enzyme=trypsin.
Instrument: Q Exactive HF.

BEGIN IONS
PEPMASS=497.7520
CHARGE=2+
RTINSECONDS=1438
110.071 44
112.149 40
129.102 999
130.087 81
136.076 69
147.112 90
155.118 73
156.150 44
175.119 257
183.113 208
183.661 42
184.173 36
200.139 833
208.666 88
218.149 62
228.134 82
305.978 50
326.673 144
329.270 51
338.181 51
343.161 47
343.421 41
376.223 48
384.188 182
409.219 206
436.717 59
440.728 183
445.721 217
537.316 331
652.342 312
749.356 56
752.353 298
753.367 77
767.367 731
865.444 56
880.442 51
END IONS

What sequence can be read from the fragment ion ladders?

For precursor m/z 497.7520 and charge 2+: neutral mass 993.489 Da.

Start at 19.018 (water plus a proton) and follow the y series from the C-terminus:
y1 175.119: +156.101 = R
y2 338.181: +163.062 = Y
y3 409.219: +71.038 = A
y4 537.316: +128.097 = K
y5 652.342: +115.026 = D
y6 767.367: +115.025 = D
Whole peptide (MH+) minus the last y ion: 227.13 = a gap, perhaps A + R, or L/I + N, or Q + V

Beginning at a proton (1.007), read the b ions from the N-terminus:
b2 228.134: +227.127 = a gap, perhaps A + R, or L/I + N, or Q + V
b3 343.161: +115.027 = D

What the steps support is (227.127 Da)DDKAYR; they leave the rest open.

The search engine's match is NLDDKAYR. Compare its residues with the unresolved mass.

NL accounts for the 227.127 gap (calc. 227.127).
Calculated mass 993.488 Da; observed 993.489 Da.

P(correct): 99%
Fragment annotation:
y1: 175.119
y2: 338.181
y3: 409.219
y4: 537.316
y5: 652.342
y5++: 326.673
y6: 767.367
y6++: 384.188
y7++: 440.728
b2: 228.134
b3: 343.161
y6-H2O: 749.356
a2: 200.139
imm(Y): 136.076